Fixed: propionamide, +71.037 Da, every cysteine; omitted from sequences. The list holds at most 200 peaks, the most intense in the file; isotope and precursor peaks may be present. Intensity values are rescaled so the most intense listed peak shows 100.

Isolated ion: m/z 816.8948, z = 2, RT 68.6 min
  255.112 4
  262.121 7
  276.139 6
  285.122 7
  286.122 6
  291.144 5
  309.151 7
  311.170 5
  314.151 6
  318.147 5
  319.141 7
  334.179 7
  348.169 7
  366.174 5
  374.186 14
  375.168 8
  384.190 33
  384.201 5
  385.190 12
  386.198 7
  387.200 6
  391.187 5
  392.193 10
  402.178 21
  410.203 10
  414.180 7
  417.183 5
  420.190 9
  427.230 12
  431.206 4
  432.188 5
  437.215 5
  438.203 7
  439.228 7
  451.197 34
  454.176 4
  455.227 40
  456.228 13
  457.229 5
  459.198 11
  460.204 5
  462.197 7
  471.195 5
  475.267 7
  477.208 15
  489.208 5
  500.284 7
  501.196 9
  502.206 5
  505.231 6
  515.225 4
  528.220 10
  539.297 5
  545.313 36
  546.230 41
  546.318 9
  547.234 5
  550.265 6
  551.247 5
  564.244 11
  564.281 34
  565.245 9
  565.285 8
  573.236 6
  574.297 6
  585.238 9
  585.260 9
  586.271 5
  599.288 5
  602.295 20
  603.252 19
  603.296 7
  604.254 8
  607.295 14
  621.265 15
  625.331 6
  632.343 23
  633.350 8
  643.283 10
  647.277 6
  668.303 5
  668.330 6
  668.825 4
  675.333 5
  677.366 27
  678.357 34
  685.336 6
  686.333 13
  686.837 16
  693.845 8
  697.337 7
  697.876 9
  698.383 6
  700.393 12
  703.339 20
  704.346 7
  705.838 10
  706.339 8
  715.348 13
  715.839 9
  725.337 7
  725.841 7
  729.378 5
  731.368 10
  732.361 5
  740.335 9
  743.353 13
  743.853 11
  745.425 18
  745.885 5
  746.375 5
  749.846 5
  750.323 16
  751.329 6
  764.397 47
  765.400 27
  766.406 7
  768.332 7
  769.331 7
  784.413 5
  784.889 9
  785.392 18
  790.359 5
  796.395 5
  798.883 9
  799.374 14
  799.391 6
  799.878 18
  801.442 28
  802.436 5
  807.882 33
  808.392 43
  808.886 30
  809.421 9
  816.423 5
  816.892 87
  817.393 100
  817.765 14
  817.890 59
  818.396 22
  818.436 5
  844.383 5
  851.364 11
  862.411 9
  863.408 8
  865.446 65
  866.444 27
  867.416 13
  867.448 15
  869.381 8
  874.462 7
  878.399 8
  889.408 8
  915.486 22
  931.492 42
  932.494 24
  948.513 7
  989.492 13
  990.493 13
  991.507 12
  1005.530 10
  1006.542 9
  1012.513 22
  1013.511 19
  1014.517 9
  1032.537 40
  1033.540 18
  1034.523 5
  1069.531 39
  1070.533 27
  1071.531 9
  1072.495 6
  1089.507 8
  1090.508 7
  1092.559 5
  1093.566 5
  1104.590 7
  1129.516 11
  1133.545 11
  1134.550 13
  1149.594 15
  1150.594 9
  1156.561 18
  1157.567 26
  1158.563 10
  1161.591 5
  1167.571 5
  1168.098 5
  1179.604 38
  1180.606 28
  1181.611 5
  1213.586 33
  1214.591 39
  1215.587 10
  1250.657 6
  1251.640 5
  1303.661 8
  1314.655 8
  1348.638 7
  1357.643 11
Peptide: FGGGTGSGFTSLLM[+15.9949]ER, very strong, 99%
Modified residues: oxidation on M14
Molecular formula: C70H109N19O24S
Precursor error: +8.4 ppm
Explained intensity: 48%
Cleavages seen: 12 of 15
Measured neutral mass: 1631.775 Da
Residues whose order the peaks leave open: M14-R16
Peak assignments: parent^2 M+1 (817.393) | parent^2 (816.892) | y7 (865.446) | parent^2 M+2 (817.890) | y6 (764.397) | b7-18 (546.230) | y9 (1069.531) | y11 M+1 (1214.591) | y3 (451.197) | y4 (564.281) | parent-18^2 (807.882) | y11 (1213.586) | y7-64 (801.442) | y9 M+1 (1070.533) | y7 M+1 (866.444) | y5 (677.366) | y6 M+1 (765.400) | y10 M+1 (1157.567) | parent^2 M+3 (818.396) | y8 (1012.513) | b5-18 (402.178) | y8 M+1 (1013.511) | b8-18 (603.252) | y10 (1156.561) | b9-18 (750.323) | y13^2 M+1 (686.837) | y11-64 (1149.594) | y7 M+2 (867.448) | b8 (621.265) | b6 (477.208) | y11^2 (607.295) | y15^2 (743.353) | y13^2 (686.333) | b10-18 (851.364) | b7 (564.244) | b6-18 (459.198) | y15^2 M+1 (743.853) | y11 M+2 (1215.587) | y14-18^2 (705.838) | a5 (392.193) | y10 M+2 (1158.563) | b5 (420.190) | y11-64 M+1 (1150.594) | a9 (740.335) | parent-64^2 (784.889) | y8 M+2 (1014.517) | y9 M+2 (1071.531) | y12 (1314.655) | b10 (869.381) | y14-18^2 M+1 (706.339) | y4 M+1 (565.285) | b8-18 M+1 (604.254) | b3 (262.121) | b4 (319.141) | y4-64 (500.284) | b9 (768.332) | y6 M+2 (766.406) | y8-64 (948.513) | b9-18 M+1 (751.329) | y3-64 (387.200) | a4 (291.144) | b7-18 M+1 (547.234) | b6-18 M+1 (460.204)

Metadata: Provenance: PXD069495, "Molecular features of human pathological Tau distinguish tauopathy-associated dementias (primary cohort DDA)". Sampled organism(s): Homo sapiens. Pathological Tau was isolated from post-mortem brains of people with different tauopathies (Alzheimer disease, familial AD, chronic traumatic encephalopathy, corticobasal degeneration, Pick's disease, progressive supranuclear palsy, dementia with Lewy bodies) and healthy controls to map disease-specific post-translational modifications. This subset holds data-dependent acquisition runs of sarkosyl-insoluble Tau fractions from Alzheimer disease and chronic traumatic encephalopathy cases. Sample conditions: material: cerebral cortex; clinical group: chronic traumatic encephalopathy; extract: sarkosyl-insoluble fraction. The peptides result from digestion with trypsin. Instrument: timsTOF Pro.